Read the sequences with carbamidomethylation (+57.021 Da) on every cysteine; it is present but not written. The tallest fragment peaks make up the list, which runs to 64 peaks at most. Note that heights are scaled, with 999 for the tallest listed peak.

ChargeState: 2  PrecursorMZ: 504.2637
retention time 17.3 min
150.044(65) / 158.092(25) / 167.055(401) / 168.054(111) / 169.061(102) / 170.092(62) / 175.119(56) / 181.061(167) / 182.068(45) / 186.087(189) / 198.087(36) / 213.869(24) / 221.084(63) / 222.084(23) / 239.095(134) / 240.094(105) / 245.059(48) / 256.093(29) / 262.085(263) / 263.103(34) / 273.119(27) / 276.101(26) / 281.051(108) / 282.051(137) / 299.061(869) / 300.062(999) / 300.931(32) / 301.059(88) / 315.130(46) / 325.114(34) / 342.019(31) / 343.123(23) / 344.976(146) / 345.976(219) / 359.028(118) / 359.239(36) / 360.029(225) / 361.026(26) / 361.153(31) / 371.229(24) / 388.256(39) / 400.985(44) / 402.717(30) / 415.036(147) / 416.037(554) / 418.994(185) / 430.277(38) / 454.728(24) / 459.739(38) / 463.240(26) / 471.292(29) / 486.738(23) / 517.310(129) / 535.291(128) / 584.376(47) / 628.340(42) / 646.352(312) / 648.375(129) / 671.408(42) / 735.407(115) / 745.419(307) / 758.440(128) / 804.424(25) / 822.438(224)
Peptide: ANSSIM[Oxidation]QLK (probable, 90%)
PTMs: oxidation on M6
Formula: C41H74N12O15S
Theoretical neutral mass: 1006.5117 Da
Precursor error: +1.1 ppm
Intensity explained: 17%
Backbone bonds with an ion: 5 of 8
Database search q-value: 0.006
Neutral mass: 1006.513 Da
Assigned peaks: y3+ at 388.256 | y4+ at 535.291 | y5+ at 648.375 | y6+ at 735.407 | y7+ at 822.438 | b2+ at 186.087 | b3+ at 273.119 | y3-NH3+ at 371.229 | y4-CH4SO+ at 471.292 | y5-CH4SO+ at 584.376 | y6-CH4SO+ at 671.408 | y7-CH4SO+ at 758.440 | y7-H2O+ at 804.424 | y7-H2O++ at 402.717 | y8-H2O++ at 459.739 | b2-NH3+ at 169.061 | b3-NH3+ at 256.093 | b4-NH3+ at 343.123 | a2+ at 158.092

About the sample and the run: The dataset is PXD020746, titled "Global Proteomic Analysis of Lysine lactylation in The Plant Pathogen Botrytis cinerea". Sample conditions: organism: Botrytis cinerea; strain: B05.10; material: mycelium; genotype: wild type; medium: YEPD; extract: anti-lactyllysine enriched tryptic peptides. Enzymatic digestion was performed using trypsin. Setup: Q Exactive HF, HCD.